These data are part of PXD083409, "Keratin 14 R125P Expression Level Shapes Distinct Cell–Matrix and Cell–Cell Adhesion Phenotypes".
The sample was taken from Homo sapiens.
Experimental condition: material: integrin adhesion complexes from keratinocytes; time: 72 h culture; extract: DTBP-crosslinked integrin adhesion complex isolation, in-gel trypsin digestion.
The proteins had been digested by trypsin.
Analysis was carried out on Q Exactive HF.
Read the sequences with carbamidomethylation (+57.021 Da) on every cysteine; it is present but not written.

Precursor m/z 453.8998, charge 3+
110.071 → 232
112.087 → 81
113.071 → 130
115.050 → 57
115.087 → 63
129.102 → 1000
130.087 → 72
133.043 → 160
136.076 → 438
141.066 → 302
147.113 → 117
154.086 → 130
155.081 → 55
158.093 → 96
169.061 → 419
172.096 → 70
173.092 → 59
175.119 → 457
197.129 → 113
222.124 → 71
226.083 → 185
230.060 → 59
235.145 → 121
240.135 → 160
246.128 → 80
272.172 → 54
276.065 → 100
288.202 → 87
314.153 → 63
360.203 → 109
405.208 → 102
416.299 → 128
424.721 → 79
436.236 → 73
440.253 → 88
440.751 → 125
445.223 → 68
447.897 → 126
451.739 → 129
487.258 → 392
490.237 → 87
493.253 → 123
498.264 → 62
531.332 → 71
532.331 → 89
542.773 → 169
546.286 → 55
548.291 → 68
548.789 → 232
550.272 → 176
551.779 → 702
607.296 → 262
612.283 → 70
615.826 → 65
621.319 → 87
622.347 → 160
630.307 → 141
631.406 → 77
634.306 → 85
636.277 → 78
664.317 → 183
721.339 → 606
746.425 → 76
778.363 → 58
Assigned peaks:
| m/z | ion |
|---|---|
| 175.119 | y1 +R |
| 546.286 | y4 +ELE |
| 451.739 | y7^2 +AER |
| 487.258 | y8^2 +A |
| 551.779 | y9^2 +E |
| 615.826 | y10^2 +K |
| 158.093 | y1-NH3 |
| 542.773 | y9-H2O^2 |
| 240.135 | b2-H2O |
| 447.897 | precursor-H2O^3 |
| 112.087 | immonium R-NH3 |
Match: EKEAAERELER [99%]
Theoretical neutral mass: 1358.6790 Da
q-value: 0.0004
Organism: Homo sapiens